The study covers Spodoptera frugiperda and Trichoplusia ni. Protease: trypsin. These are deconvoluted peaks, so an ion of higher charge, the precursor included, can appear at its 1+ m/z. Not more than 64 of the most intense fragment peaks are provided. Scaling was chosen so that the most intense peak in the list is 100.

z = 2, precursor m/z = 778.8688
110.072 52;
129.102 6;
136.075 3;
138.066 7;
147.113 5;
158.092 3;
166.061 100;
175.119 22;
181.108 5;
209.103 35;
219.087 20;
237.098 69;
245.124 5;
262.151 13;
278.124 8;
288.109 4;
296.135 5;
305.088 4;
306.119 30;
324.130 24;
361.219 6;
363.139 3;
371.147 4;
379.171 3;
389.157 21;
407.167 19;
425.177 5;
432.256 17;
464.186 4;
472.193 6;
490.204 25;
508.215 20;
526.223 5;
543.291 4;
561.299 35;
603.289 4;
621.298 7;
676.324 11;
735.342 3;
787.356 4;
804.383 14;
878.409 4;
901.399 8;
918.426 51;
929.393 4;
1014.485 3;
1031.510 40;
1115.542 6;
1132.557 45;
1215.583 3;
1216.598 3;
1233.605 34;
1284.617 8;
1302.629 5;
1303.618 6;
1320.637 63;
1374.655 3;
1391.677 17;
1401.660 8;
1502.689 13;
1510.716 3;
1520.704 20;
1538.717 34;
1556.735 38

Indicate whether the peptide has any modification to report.
Yes. Reportable: formylation on the N-terminus.

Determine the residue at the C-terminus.
Arginine (R)

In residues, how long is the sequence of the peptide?
It contains 14 residues.

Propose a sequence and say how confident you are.
(+27.99)-HASTTLNQDEAVSR
Probability: 0.90

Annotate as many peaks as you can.
166.06 b1, 237.10 b2, 1320.64 y12, 110.07 imm H, 918.43 y8, 1132.56 y10, 1031.51 y9, 1556.74 parent, 561.30 y5, 209.10 a2, 1233.61 y11, 306.12 b3-H2O, 490.20 b9-NH3 2+, 324.13 b3, 175.12 y1, 508.22 b5-H2O, 219.09 b2-H2O, 407.17 b4-H2O, 432.26 y4, 1391.68 y13, 804.38 y7, 262.15 y2, 676.32 y6, 901.40 y8-NH3, 138.07 a1, 621.30 b6-H2O, 1303.62 y12-NH3, 361.22 y3, 296.14 a3, 1302.63 y12-H2O, 245.12 y2-NH3, 526.22 b5, 425.18 b4, 543.29 y5-H2O, 787.36 y7-NH3, 158.09 y1-NH3, 735.34 b7-H2O, 1374.66 y13-NH3, 1014.49 y9-NH3

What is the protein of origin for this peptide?
97 kDa heat shock protein isoform X1 (LOC118263319, A0A9R0E939, Spodoptera frugiperda), residues 364 to 377 (not unique: other genes encoding it, 2).

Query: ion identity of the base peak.
The signal at m/z 166.061 corresponds to b1, namely the first residue (H), charge 1+.

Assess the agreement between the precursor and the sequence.
m/z (calc) = 778.8686; error = +0.2 ppm.

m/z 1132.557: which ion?
The ion at m/z 1132.557 is y10, corresponding to the last 10 residues (TLNQDEAVSR), charge 1+.